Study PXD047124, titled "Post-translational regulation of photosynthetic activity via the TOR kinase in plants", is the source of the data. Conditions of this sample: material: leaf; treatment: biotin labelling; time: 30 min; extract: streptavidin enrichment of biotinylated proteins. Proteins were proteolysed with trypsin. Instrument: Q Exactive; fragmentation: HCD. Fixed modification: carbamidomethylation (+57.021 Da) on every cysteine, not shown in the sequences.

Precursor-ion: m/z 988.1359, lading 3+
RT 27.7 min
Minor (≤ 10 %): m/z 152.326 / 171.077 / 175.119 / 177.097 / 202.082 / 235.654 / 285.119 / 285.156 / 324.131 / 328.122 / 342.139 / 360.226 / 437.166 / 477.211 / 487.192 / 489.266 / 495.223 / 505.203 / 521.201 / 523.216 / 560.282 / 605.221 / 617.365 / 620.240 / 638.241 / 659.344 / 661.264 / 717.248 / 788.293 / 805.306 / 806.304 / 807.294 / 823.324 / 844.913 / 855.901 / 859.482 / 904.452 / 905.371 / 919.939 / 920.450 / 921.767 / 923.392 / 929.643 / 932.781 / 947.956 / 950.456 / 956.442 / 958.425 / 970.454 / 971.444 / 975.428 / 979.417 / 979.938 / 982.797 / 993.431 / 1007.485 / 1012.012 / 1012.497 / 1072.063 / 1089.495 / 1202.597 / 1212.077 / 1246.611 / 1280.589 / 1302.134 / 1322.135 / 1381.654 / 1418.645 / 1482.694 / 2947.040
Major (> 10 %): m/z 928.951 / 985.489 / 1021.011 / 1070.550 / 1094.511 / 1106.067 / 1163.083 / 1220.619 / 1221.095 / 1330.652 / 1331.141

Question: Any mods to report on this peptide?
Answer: Nope.

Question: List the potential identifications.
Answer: GGSTGYDNAVALPAGGRGDEEELEKENVK [very strong, 99%]

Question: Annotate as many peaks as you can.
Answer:
202.082 → b3
285.119 → b4-H2O
285.156 → int(NAV)
342.139 → b5-H2O
360.226 → y3
437.166 → int(TGYD)
489.266 → y4
495.223 → a6
505.203 → b6-H2O
523.216 → b6
617.365 → y5
620.240 → b7-H2O
638.241 → b7
805.306 → b9-H2O
806.304 → b9-NH3
823.324 → b9
844.913 → y15++
859.482 → y7
905.371 → b10-NH3
919.939 → y17-H2O++
920.450 → y17-NH3++
928.951 → y17++
975.428 → b11-H2O
979.417 → b21-NH3++
985.489 → y18++
993.431 → b11
1012.012 → y19-H2O++
1012.497 → y19-NH3++
1021.011 → y19++
1070.550 → y20++
1089.495 → b12-NH3
1106.067 → y21++
1163.083 → y22++
1212.077 → y23-NH3++
1220.619 → y23++
1246.611 → y10
1302.134 → y24++
1322.135 → y25-NH3++
1330.652 → y25++
1418.645 → y12

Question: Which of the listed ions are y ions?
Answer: y3, y4, y5, y7, y10, y12, y15, y17, y18, y19, y20, y21, y22, y23, y24 and y25.

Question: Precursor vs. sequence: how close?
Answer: Using the theoretical m/z of 988.1390, one obtains an error of -3.1 ppm.

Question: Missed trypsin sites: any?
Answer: Missed sites: 2, after R17 and K25.